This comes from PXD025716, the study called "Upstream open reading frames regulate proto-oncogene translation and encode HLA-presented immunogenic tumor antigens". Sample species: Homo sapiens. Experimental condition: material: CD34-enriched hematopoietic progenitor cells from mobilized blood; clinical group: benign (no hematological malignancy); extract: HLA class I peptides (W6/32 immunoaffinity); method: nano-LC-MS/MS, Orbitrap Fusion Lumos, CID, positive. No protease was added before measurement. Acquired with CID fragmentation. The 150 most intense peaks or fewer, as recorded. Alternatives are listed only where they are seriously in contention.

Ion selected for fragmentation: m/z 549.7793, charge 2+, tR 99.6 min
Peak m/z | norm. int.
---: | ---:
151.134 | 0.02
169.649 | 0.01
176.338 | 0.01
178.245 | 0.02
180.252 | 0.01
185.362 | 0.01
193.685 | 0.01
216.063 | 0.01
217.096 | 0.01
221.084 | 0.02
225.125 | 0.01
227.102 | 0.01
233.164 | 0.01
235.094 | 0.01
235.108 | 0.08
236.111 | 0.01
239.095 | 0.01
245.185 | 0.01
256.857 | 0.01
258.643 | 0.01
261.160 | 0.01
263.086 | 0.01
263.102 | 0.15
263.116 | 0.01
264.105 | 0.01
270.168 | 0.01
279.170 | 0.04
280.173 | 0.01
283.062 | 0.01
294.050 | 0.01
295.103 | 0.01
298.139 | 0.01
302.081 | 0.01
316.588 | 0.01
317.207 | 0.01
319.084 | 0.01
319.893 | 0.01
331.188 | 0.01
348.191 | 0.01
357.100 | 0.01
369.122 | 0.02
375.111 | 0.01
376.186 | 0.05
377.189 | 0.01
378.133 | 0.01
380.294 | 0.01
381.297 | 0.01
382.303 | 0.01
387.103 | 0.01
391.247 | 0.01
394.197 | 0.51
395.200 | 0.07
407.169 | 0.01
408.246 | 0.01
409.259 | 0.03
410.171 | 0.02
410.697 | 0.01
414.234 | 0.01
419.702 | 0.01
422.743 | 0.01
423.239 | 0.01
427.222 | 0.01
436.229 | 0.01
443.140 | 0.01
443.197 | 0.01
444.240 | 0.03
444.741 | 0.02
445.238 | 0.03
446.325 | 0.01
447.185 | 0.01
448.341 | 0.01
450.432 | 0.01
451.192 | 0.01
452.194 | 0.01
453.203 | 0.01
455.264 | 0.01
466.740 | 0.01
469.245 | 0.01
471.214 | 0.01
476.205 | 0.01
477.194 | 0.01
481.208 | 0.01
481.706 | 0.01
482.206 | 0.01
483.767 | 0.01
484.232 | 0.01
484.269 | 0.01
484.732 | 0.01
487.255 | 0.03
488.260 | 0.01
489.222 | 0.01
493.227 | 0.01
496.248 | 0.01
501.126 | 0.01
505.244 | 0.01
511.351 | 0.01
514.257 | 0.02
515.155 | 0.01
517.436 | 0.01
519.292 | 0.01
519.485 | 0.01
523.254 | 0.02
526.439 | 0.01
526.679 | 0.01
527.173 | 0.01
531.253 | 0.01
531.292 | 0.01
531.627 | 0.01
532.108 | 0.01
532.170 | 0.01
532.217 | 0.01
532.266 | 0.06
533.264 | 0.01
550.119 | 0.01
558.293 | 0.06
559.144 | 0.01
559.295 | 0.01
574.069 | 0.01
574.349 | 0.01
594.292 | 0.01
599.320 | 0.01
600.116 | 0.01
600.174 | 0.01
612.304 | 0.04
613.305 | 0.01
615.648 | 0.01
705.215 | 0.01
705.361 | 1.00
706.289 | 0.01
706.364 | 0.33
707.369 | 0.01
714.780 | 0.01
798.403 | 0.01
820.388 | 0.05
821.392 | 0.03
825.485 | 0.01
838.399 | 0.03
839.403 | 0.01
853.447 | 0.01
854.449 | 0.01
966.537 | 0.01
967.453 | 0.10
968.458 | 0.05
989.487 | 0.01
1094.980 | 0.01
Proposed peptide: FLPEAFDFI - 0.99
Modified residues: none
Calculated monoisotopic mass: 1097.5433 Da
Matched intensity: 80%
Cleavages seen: 6 of 8
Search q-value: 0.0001
Taxon: Homo sapiens
Precursor neutral mass: 1097.544 Da
Residues the ladder does not order: F1-L2, P3-E4
Annotated peaks: 279.170 (y2), 394.197 (y3), 612.304 (y5), 838.399 (y7), 261.160 (b2), 487.255 (b4), 558.293 (b5), 705.361 (b6), 820.388 (b7), 967.453 (b8), 376.186 (y3-H2O), 523.254 (y4-H2O), 594.292 (y5-H2O), 469.245 (b4-H2O), 233.164 (a2), 227.102 (int. PE), 235.108 (int. FD-CO), 263.102 (int. FD), 298.139 (int. PEA), 410.171 (int. FDF), 481.208 (int. AFDF), 236.111 (int. FD-CO isotope), 264.105 (int. FD isotope), 280.173 (y2 isotope), 377.189 (y3-H2O isotope), 395.200 (y3 isotope), 488.260 (b4 isotope), 559.295 (b5 isotope), 613.305 (y5 isotope), 706.364 (b6 isotope), 707.369 (b6 2nd isotope), 821.392 (b7 isotope), 839.403 (y7 isotope), 968.458 (b8 isotope)